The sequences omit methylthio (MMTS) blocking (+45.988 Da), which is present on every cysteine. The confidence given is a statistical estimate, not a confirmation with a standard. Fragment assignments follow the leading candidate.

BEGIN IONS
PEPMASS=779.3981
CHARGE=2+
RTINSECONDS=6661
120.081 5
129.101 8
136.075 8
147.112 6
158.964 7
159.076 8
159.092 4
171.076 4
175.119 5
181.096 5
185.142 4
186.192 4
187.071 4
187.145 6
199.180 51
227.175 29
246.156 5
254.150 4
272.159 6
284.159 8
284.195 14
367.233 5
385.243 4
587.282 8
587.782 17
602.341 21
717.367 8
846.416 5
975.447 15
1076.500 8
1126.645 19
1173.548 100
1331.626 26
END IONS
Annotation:
mz,ion
175.12,y1
246.16,y2
602.34,y5
717.37,y6
846.42,y7
975.45,y8
1076.50,y9
1173.55,y10
587.28,y10²⁺
1331.63,y12
227.18,b2
284.20,b3
385.24,b4
367.23,b4-H2O
199.18,a2
159.08,int GT
254.15,int LGT-H2O
272.16,int LGT
159.09,immonium W
Ranked matches:
#1 LLGTPTEEDWAVAR, probability 99%
Mods: none
Elemental formula: C69H108N18O23
Precursor mass error: -1.2 ppm
Bonds covered: 10 of 13
Protein: Serine/threonine-protein kinase BUR1 (SGV1, P23293)
Protein's organism: Saccharomyces cerevisiae
Precursor neutral mass: 1556.782 Da
Order taken from the database: W10-V12

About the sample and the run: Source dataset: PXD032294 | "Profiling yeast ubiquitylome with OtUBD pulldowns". Source organism: Saccharomyces cerevisiae. Experimental condition: material: whole cell lysate, affinity pulldown eluate; medium: YPD; time: mid-exponential phase. Proteins were digested with trypsin. MS used: Q Exactive.